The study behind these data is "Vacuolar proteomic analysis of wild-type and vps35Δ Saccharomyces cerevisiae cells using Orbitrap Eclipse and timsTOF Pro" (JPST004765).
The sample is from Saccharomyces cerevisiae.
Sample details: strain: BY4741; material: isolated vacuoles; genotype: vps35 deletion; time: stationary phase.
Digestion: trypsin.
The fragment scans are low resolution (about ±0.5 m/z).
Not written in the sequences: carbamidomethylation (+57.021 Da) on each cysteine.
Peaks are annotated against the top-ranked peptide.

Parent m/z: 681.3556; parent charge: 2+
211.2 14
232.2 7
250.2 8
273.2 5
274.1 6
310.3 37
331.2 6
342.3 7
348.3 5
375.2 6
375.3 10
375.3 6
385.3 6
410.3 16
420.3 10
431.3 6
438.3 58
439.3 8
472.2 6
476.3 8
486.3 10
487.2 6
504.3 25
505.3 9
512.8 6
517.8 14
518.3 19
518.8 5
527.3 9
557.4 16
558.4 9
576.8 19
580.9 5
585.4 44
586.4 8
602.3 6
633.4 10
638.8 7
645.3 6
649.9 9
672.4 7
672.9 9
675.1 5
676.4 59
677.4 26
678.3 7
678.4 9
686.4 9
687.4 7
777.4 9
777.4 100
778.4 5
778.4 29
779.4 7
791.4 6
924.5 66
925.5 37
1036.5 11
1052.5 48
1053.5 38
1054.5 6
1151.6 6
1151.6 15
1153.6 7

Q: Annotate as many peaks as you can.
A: b2 (211.2), b3 (310.3), y3 (375.3), a4 (410.3), b4-H2O (420.3), b4 (438.3), b4 M+1 (439.3), y4-H2O (486.3), y4 (504.3), y4 M+1 (505.3), y9-H2O 2+ (517.8), a5 (557.4), b5 (585.4), b5 M+1 (586.4), y5-NH3 (602.3), precursor-H2O 2+ (672.4), y6 (676.4), y6 M+1 (677.4), b6 (686.4), y7 (777.4), y7 M+1 (778.4), y8 (924.5), y8 M+1 (925.5), y9 (1052.5), y9 M+1 (1053.5), y10 (1151.6)

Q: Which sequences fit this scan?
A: PLVQFTGDELSR
Reliability: secure
Runners-up: n/a

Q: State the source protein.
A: Uncharacterized protein YMR209C (YMR209C, Q03648), residues 398 to 409.